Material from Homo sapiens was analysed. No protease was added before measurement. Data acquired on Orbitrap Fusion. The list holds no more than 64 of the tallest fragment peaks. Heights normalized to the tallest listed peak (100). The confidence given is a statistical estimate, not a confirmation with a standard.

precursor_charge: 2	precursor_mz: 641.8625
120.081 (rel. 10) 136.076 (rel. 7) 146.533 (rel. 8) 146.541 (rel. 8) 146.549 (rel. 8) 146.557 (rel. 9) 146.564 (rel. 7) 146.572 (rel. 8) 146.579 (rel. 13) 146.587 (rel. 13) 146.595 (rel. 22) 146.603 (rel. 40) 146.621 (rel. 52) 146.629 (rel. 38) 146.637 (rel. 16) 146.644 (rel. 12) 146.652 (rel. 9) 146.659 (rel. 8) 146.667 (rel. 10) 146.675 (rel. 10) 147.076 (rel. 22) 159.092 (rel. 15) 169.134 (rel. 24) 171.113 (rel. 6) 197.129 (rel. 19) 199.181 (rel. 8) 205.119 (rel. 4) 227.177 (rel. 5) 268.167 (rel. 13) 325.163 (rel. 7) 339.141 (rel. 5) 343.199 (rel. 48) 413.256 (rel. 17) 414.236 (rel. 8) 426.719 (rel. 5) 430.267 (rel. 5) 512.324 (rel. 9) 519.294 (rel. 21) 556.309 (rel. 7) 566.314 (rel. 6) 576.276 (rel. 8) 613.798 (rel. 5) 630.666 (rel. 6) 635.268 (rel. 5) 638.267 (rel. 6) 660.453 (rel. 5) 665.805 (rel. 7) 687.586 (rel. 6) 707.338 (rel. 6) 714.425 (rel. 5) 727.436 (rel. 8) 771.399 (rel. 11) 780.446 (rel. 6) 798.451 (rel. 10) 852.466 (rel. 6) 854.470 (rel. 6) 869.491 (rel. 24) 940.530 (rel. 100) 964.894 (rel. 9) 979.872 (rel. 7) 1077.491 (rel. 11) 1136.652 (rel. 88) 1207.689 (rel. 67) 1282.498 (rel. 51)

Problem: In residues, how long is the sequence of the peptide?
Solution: It has 13 residues.

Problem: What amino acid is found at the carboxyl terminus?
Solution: Glycine (G).

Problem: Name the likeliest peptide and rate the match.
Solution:
1. LLWVTGQAAPVAG, firm, 99%

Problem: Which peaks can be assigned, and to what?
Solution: 940.530 -> b9; 1136.652 -> b11; 1207.689 -> b12; 343.199 -> y4; 869.491 -> b8; 169.134 -> int PV-CO; 147.076 -> y2; 197.129 -> int PV; 413.256 -> b3; 159.092 -> immonium W; 268.167 -> int APV; 771.399 -> y9; 798.451 -> b7; 512.324 -> b4; 199.181 -> a2; 414.236 -> y5; 171.113 -> int VA; 780.446 -> b7-H2O; 852.466 -> b8-NH3; 227.177 -> b2